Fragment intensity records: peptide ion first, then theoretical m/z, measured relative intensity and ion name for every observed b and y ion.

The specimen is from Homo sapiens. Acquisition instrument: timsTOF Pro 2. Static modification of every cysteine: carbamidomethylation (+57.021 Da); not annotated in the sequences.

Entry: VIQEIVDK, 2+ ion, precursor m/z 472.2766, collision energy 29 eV
(262.1397,53) [y2];(341.2183,42) [b3];(361.2082,45) [y3];
(470.2609,47) [b4];(474.2922,72) [y4];(583.3450,51) [b5];
(603.3348,56) [y5];(731.3934,100) [y6];(844.4775,26) [y7]

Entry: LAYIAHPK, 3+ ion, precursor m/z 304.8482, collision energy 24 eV
(244.1656,100) [y2];(348.1918,36) [b3];(364.7081,44) [y6^2+];
(381.2245,30) [y3];(452.2616,44) [y4];(565.3456,63) [y5];
(728.4090,50) [y6]

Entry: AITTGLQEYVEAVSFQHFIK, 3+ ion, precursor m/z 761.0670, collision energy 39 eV
(286.1761,47) [b3];(336.6950,40) [y5^2+];(387.2238,19) [b4];
(407.2653,26) [y3];(410.2292,25) [y6^2+];(444.2453,54) [b5];
(453.7452,49) [y7^2+];(503.2794,49) [y8^2+];(538.7980,35) [y9^2+];
(544.3242,38) [y4];(557.3293,39) [b6];(603.3193,53) [y10^2+];
(652.8535,59) [y11^2+];(672.3828,35) [y5];(734.3852,24) [y12^2+];
(798.9065,29) [y13^2+];(814.4305,24) [b8];(819.4512,21) [y6];
(862.9358,24) [y14^2+];(906.4832,78) [y7];(919.4778,18) [y15^2+];
(947.9885,61) [y16^2+];(977.4938,22) [b9];(998.5124,47) [y17^2+];
(1005.5516,28) [y8];(1011.5020,33) [b18^2+];(1049.0363,100) [y18^2+];
(1076.5623,42) [b10];(1076.5887,29) [y9];(1205.6049,40) [b11];
(1205.6313,59) [y10];(1304.6997,25) [y11];(1375.7103,13) [b13];
(1467.7631,4) [y12];(1596.8057,12) [y13]

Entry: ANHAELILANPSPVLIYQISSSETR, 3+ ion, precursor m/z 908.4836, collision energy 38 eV
(276.1666,7) [y2];(323.1462,16) [b3];(394.1833,15) [b4];
(405.2092,16) [y3];(431.7427,19) [b8^2+];(454.2276,8) [y8^2+];
(467.2613,20) [b9^2+];(492.2412,26) [y4];(523.2260,19) [b5];
(524.2827,40) [b10^2+];(535.7593,14) [y9^2+];(572.8091,14) [b11^2+];
(579.2733,46) [y5];(592.3013,24) [y10^2+];(616.3251,45) [b12^2+];
(636.3100,36) [b6];(648.8433,13) [y11^2+];(664.8515,26) [b13^2+];
(666.3053,41) [y6];(714.3857,32) [b14^2+];(746.9039,49) [y13^2+];
(749.3940,83) [b7];(770.9277,65) [b15^2+];(779.3893,20) [y7];
(827.4698,60) [b16^2+];(838.9464,41) [y15^2+];(862.4781,25) [b8];
(895.9678,18) [y16^2+];(907.4479,29) [y8];(909.0015,14) [b17^2+];
(931.4863,19) [y17^2+];(933.5153,70) [b9];(973.0307,22) [b18^2+];
(988.0284,15) [y18^2+];(1029.5728,35) [b19^2+];(1044.5704,11) [y19^2+];
(1047.5582,68) [b10];(1070.5112,100) [y9];(1073.0887,19) [b20^2+];
(1101.1124,3) [y20^2+];(1116.6047,15) [b21^2+];(1144.6110,13) [b11];
(1165.6338,22) [y21^2+];(1183.5953,22) [y10];(1231.6429,33) [b12];
(1296.6794,17) [y11];(1395.7478,10) [y12];(1427.7642,13) [b14];
(1492.8005,6) [y13];(1579.8326,5) [y14]

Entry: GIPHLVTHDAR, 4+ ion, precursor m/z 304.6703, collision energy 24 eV
(246.1561,66) [y2];(249.6246,45) [y4^2+];(300.1484,56) [y5^2+];
(349.6826,45) [y6^2+];(361.1830,80) [y3];(406.2247,4) [y7^2+];
(474.7541,54) [y8^2+];(498.2419,69) [y4];(599.2896,57) [y5];
(698.3580,100) [y6];(811.4421,24) [y7]

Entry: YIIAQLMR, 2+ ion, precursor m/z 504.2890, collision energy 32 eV
(461.2758,71) [b4];(547.3021,40) [y4];(618.3392,100) [y5];
(731.4233,74) [y6];(844.5073,18) [y7]

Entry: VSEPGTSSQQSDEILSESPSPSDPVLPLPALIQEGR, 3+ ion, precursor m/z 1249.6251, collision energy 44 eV
(316.1503,7) [b3];(470.2245,51) [b5];(489.2416,51) [y4];
(547.3218,66) [y10^2+];(571.2722,64) [b6];(602.3256,59) [y5];
(603.8639,67) [y11^2+];(658.3043,52) [b7];(701.9245,100) [y13^2+];
(715.4097,46) [y6];(759.4379,67) [y14^2+];(851.4803,61) [y16^2+];
(873.3948,44) [b9];(883.4996,66) [y8];(943.5227,73) [y18^2+];
(987.0388,80) [y19^2+];(996.5837,67) [y9];(1093.6365,56) [y10];
(1095.0760,54) [y21^2+];(1206.7205,9) [y11];(1445.6390,7) [b14];
(1517.8687,41) [y14];(1558.7231,38) [b15]

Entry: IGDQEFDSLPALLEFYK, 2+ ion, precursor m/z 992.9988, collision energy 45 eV
(310.1761,50) [y2];(414.1983,22) [b4];(457.2445,51) [y3];
(543.2409,33) [b5];(586.2872,50) [y4];(690.3093,46) [b6];
(699.3712,40) [y5];(805.3363,51) [b7];(812.4553,68) [y6];
(883.4924,19) [y7];(892.3683,66) [b8];(980.5452,100) [y8];
(1005.4524,20) [b9];(1093.6292,18) [y9];(1102.5051,36) [b10];
(1173.5422,26) [b11];(1180.6613,35) [y10];(1286.6263,4) [b12];
(1295.6882,37) [y11];(1399.7103,31) [b13];(1442.7566,35) [y12];
(1528.7529,22) [b14];(1571.7992,32) [y13]